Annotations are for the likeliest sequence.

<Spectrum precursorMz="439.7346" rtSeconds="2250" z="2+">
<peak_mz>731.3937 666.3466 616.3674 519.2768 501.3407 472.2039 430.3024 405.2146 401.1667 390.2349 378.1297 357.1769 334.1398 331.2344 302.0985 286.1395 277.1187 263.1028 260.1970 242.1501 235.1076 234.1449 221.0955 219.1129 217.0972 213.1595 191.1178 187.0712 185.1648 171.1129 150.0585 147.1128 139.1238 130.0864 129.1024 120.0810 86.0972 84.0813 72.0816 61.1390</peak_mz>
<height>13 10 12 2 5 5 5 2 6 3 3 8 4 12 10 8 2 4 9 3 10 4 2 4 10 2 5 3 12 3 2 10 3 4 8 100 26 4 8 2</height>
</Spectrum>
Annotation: y1 147.1128; y2 260.1970; y3 331.2344; y4 430.3024; y5 501.3407; y6 616.3674; y7 731.3937; b2 263.1028; b3 378.1297; y1-18 129.1024; y1-17 130.0864; a2 235.1076; internal AV 171.1129; internal DA 187.0712; internal AVA 242.1501; internal DAV 286.1395; internal DDA 302.0985; internal DAVA 357.1769; internal DDAV 401.1667; imm. V 72.0816; imm. K-17 84.0813; imm. L/I 86.0972; imm. F 120.0810
Top hit: FDDAVALK
Match confidence: almost certain
Modified residues: none; Theoretical neutral mass: 877.4545 Da; Mass error: +0.1 ppm; Share of listed intensity explained: 78%; Cleavages seen: 7 of 7; Stretches of unproven order: none

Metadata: Sample details: organism: Treponema phagedenis; material: cell pellet. Digestion of the proteins employed trypsin. The experiment used Q Exactive as its mass spectrometer.